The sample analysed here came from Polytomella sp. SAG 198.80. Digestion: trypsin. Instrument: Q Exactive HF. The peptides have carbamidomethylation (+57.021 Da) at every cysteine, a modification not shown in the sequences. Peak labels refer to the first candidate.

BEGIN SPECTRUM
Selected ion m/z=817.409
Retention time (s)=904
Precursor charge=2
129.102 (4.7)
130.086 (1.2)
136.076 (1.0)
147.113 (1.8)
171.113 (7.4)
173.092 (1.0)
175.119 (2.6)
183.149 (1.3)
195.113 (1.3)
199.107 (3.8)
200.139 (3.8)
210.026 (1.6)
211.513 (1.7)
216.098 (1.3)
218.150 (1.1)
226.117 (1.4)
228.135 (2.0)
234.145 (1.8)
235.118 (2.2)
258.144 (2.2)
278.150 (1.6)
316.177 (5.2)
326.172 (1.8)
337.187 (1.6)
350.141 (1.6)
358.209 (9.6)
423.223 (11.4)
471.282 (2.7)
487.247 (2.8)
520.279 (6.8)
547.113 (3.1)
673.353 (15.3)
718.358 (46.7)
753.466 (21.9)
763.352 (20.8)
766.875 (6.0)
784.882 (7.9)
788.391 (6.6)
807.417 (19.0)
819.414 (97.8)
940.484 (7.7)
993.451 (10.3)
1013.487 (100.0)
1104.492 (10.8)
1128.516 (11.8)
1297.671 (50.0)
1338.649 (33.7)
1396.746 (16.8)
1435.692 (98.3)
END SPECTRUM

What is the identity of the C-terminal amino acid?
K (lysine).

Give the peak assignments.
y1 at 147.113, y2 at 234.145, y6 at 673.353, y9 at 1013.487, y10 at 1128.516, y12 at 1338.649, y13 at 1435.692, y13++ at 718.358, y14++ at 766.875, b2 at 199.107, y1-H2O at 129.102, y1-NH3 at 130.086, b3-H2O at 278.150, a2 at 171.113, internal-PP at 195.113, internal-PLD at 326.172, internal-PPLD at 423.223, internal-PPPLD at 520.279

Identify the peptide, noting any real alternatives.
TPPPLDPNEPENVSK
Conf.: firm, 99%
Other contenders: none close

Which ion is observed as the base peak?
m/z 1013.487 is identified as y9, representing the last 9 residues (PNEPENVSK), charge 1+.

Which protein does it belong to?
lipoyl synthase (PPAR00522_LOCUS468, A0A7S0UM62, Polytomella parva), residues 203 to 217.

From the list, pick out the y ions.
y1, y2, y6, y9, y10, y12, y13 and y14.

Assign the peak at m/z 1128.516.
m/z 1128.516, ion y10, the last 10 residues (DPNEPENVSK), charge 1+.